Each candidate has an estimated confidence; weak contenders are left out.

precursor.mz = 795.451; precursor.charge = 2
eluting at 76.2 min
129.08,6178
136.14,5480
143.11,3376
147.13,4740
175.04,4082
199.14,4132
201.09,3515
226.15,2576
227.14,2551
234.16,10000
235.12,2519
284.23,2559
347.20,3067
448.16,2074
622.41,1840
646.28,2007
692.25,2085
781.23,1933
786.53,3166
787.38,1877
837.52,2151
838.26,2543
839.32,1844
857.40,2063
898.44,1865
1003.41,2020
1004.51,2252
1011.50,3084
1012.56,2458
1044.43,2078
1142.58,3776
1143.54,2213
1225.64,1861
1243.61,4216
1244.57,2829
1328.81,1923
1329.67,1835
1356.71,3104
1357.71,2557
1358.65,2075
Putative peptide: GIIELSRELMTISK
Match confidence: 98%
Chemical formula: C69H124N18O22S; Bonds covered: 7 of 13; Measured neutral mass: 1588.887 Da
Peaks accounted for: {"147.13": "y1", "234.16": "y2", "347.20": "y3", "448.16": "y4", "692.25": "y6", "284.23": "b3", "898.44": "b8", "1011.50": "b9", "1142.58": "b10", "1243.61": "b11", "622.41": "b11 2+", "1356.71": "b12", "129.08": "y1-H2O", "1225.64": "b11-H2O", "143.11": "a2", "786.53": "parent-H2O 2+", "1012.56": "b9 isotope", "1143.54": "b10 isotope", "1244.57": "b11 isotope", "1357.71": "b12 isotope"}

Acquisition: Digestion enzyme: trypsin. Acquired on Orbitrap Fusion with HCD. MS2 resolution: low (0.5 m/z tolerance).